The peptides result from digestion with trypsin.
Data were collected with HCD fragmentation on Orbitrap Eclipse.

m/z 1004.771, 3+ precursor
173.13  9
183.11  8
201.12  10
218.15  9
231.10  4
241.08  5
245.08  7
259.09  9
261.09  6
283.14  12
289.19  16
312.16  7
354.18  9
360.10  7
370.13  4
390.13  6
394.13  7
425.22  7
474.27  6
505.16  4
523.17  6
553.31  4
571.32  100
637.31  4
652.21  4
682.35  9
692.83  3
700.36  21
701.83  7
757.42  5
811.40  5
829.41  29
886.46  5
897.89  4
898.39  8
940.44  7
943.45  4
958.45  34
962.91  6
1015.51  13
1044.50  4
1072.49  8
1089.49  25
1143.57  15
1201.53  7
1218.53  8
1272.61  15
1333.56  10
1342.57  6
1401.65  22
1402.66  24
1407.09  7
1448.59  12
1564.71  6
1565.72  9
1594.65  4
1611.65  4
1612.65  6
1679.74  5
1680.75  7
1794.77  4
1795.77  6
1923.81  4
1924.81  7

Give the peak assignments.
218.15 is y2 +AK, 289.19 is y3 +A, 474.27 is y5 +GQ, 571.32 is y6 +P, 700.36 is y7 +E, 829.41 is y8 +E, 958.45 is y9 +E, 1089.49 is y10 +M, 1218.53 is y11 +E, 1333.56 is y12 +D, 1448.59 is y13 +D, 1611.65 is y14 +Y, 201.12 is b2 +VT, 757.42 is b7, 886.46 is b8 +E, 1015.51 is b9 +E, 1143.57 is b10 +Q, 1272.61 is b11 +E, 1401.65 is b12 +E, 1564.71 is b13 +Y, 1679.74 is b14 +D, 1794.77 is b15 +D, 897.89 is b15^2, 1923.81 is b16 +E, 682.35 is y7-18, 811.40 is y8-18, 940.44 is y9-18, 183.11 is b2-18, 312.16 is b3-18, 173.13 is a2, 231.10 is int. TE, 241.08 is int. EE-18, 245.08 is int. DE, 259.09 is int. EE, 261.09 is int. EM, 283.14 is int. PGQ, 354.18 is int. PGQA, 360.10 is int. DDE, 390.13 is int. EME, 394.13 is int. YDD, 425.22 is int. PGQAA, 505.16 is int. DEME, 523.17 is int. EYDD, 898.39 is b15^2+i, 1402.66 is b12+i, 1565.72 is b13+i, 1612.65 is y14+i, 1680.75 is b14+i, 1795.77 is b15+i, 1924.81 is b16+i

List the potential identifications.
VTEGTIREEQEEYDDEMEEEPGQAAK (confidence 0.99)